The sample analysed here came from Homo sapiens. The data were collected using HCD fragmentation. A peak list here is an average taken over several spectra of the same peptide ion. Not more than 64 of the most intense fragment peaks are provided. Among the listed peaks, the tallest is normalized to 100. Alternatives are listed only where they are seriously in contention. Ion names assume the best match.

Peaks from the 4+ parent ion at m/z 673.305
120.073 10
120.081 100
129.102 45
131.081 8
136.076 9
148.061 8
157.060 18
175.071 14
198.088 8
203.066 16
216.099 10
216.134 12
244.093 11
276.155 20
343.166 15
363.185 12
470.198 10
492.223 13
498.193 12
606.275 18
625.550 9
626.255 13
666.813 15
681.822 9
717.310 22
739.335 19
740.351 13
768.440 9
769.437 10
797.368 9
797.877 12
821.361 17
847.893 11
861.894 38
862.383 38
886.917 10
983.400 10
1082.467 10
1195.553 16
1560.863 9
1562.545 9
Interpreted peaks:
148.061: y1
276.155: y2
363.185: y3
492.223: y4
606.275: y5
821.361: y7
203.066: b2
498.193: b5
626.255: b6
739.335: b7
983.400: b9
1082.467: b10
1195.553: b11
666.813: b12 2+
740.351: b13 2+
797.368: b14 2+
861.894: b15 2+
717.310: y6-NH3
175.071: a2
470.198: a5
198.088: int(SQ-H2O)
216.099: int(SQ)
216.134: int(SK)
244.093: int(NE)
120.081: imm(F)
797.877: b14 2+ isotope
862.383: b15 2+ isotope
Interpretation: SDSAHQIDEVLHFNEFSQNESKE, almost certain
Modified residues: none; Matched intensity: 73%; Cleavages seen: 17 of 22; Protein's organism: Homo sapiens; Residues the ladder does not order: S1-D2, S3-H5, D8-E9, S17-Q18